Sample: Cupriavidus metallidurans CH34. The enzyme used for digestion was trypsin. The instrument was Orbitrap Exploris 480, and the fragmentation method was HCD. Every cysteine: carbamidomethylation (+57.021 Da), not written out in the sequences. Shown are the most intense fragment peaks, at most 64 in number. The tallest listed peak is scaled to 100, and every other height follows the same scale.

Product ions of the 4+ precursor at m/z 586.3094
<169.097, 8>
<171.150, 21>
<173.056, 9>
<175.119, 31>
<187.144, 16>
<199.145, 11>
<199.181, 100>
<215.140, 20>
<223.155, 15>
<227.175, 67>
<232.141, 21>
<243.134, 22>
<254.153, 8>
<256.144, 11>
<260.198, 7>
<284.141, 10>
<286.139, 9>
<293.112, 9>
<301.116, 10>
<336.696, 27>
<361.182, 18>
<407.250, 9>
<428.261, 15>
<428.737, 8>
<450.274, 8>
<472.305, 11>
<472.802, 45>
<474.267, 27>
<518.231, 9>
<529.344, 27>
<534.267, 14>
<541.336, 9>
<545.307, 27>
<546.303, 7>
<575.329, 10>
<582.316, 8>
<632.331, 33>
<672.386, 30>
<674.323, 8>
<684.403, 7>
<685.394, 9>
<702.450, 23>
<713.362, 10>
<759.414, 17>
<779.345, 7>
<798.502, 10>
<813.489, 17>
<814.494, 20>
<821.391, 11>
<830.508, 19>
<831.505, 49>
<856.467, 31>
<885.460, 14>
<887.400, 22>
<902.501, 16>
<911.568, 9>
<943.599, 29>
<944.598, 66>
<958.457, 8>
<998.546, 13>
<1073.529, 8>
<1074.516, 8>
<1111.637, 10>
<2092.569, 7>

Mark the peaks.
y1 +R at 175.119, y2 +G at 232.141, y3 +E at 361.182, y4 +I at 474.267, y5 +A at 545.307, y6 +S at 632.331, b2 +IE at 243.134, b5 +IGK at 541.336, b8 +ENT at 885.460, b9 +I at 998.546, b10 +I at 1111.637, a2 at 215.140, int. IDG at 286.139, int. DGAG at 301.116

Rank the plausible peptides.
1) IEIGKENTIIIDGAGDASAIEGR (0.99)
Further peaks fit a co-eluting peptide: TLTHPPLAAPSPWLTR (3+), giving y4 at 575.329, y5 at 672.386, y6 at 759.414, y7 at 856.467